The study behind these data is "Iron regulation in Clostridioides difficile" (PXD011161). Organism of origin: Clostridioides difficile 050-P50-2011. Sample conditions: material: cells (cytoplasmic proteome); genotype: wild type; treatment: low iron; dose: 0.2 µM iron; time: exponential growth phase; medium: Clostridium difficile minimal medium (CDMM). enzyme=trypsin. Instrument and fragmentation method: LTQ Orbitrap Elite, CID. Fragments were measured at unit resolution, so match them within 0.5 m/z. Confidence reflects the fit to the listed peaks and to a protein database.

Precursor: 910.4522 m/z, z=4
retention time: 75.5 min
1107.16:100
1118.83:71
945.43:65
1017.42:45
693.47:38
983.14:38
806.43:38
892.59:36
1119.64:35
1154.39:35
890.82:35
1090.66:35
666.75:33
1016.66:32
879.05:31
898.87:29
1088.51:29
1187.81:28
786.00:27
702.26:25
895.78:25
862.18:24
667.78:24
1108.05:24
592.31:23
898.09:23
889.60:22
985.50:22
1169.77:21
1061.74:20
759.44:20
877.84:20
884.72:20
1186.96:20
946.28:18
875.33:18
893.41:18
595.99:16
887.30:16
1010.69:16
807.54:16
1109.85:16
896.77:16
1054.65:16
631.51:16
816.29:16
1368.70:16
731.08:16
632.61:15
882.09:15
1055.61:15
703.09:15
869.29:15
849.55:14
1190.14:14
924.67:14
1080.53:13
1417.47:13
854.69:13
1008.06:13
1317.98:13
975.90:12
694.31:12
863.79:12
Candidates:
#1 FGVSASAPVM(+15.99)VAGAAAGGPAAEEKTEFDVVLTDVGSSK (confidence 90%)
Chemical formula: C158H252N40O56S; Calculated monoisotopic mass: 3637.7822 Da; Precursor mass error: -0.7 ppm; Intensity explained: 28%; Protein: Large ribosomal subunit protein bL12 (rplL, Q18CE7); Protein positions: 29-66; Species: Clostridioides difficile; Neutral mass: 3637.780 Da; Order taken from the database: F1-V9, M10-A15, P19-A21, K24-E26, F27-V30, D33-K38
Peak annotations: {"y6": 592.31, "y7": 693.47, "y8": 806.43, "y20^2": 1061.74, "y22^2": 1118.83, "y23^2": 1154.39, "b9": 816.29, "b21^2": 879.05, "b23^2": 1008.06, "b26^2": 1186.96, "b30^2": 1417.47, "b10-H2O": 945.43, "y7 M+1": 694.31, "y8 M+1": 807.54, "b10-H2O M+1": 946.28}